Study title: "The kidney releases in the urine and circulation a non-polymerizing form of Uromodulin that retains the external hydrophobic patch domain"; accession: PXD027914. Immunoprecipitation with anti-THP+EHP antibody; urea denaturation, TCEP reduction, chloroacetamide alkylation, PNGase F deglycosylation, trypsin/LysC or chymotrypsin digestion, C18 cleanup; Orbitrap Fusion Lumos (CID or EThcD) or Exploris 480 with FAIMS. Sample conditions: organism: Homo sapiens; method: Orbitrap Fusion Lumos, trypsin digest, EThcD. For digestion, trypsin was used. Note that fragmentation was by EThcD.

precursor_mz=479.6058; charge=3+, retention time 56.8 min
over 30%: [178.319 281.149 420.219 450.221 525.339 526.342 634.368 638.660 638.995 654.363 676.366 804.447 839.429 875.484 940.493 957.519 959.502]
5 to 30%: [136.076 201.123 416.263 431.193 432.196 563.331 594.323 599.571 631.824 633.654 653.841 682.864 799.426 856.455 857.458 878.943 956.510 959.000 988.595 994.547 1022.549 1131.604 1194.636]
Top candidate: GHTHLLQAFATLK - 0.99
Molecular formula: C66H105N19O17
Calculated monoisotopic mass: 1435.7936 Da
Error: +1.4 ppm
Intensity explained: 22%
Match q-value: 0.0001
Measured neutral mass: 1435.796 Da
Peak identities:
416.263,z(4)+
450.221,c(4)+
563.331,z(5)+
634.368,z(6)+
654.363,c(12)++
804.447,c(7)+
875.484,c(8)+
988.595,z(9)+
1022.549,c(9)+
1194.636,c(11)+